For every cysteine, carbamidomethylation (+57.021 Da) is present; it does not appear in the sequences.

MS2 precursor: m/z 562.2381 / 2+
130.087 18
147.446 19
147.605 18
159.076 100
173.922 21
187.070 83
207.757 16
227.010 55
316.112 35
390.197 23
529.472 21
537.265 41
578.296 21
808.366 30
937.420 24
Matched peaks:
* 808.366 = y6
* 937.420 = y7
* 187.070 = b2
* 316.112 = b3
* 130.087 = y1-NH3
* 159.076 = a2
Best hit: ADEQEIMCK [75%]

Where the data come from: The material is from Homo sapiens. Recorded for this sample: treatment: bait: KAT6A-TIF2 fusion. Digestion enzyme: trypsin. Acquisition details: instrument Orbitrap Exploris 480, fragmentation HCD.